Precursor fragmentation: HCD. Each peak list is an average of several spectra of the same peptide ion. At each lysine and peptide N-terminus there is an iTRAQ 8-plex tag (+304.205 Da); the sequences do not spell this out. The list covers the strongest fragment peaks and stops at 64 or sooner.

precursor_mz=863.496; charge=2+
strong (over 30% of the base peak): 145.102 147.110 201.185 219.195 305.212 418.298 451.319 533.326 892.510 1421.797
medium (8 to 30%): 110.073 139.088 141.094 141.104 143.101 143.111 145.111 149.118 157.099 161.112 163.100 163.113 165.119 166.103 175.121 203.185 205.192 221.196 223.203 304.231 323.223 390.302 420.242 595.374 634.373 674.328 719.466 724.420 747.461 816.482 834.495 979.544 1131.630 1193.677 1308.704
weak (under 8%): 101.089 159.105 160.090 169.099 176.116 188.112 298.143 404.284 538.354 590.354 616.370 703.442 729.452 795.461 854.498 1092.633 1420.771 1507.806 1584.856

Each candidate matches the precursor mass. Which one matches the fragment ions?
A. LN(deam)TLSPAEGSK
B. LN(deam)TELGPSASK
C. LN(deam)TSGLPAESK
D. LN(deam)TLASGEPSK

A; LN(deam)TLSPAEGSK.

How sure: 0.99
Matched peaks: 298.143 -> PAE internal, 305.212 -> cleaved tag, 390.302 -> a1, 418.298 -> b1, 451.319 -> y1, 533.326 -> b2, 538.354 -> y2, 595.374 -> y3, 616.370 -> b3-H2O, 634.373 -> b3, 719.466 -> a4, 724.420 -> y4, 729.452 -> b4-H2O, 747.461 -> b4, 795.461 -> y5, 816.482 -> b5-H2O, 834.495 -> b5, 854.498 -> p-H2O++, 892.510 -> y6, 979.544 -> y7, 1092.633 -> y8, 1131.630 -> b8, 1193.677 -> y9, 1308.704 -> y10